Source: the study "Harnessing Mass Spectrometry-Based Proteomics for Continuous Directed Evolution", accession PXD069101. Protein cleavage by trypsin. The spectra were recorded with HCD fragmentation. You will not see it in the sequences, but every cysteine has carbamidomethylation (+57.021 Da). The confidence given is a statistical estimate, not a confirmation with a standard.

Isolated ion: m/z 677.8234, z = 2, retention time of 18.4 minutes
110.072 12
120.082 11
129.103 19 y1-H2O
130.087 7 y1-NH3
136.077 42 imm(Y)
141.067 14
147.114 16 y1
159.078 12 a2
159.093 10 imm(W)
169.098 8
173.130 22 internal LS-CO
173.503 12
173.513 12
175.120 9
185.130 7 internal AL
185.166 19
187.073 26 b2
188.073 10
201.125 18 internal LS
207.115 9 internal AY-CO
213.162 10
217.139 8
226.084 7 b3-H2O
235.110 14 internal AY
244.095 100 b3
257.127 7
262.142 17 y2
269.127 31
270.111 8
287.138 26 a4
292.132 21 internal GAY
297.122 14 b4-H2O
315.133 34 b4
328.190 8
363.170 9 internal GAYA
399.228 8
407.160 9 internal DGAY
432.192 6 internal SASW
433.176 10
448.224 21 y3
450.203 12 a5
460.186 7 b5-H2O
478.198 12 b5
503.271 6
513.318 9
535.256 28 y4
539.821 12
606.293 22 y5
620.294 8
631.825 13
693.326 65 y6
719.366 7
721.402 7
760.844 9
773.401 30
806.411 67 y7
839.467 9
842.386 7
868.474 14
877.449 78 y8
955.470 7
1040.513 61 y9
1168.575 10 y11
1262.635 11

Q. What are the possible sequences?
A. ADGAYALSASWDK (prob. 0.99)

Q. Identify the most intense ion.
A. m/z: 244.095 | Ion: b3 | Description: the first 3 residues (ADG), charge 1+

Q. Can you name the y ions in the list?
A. y1, y2, y3, y4, y5, y6, y7, y8, y9 and y11.

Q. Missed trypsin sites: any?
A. The peptide contains none.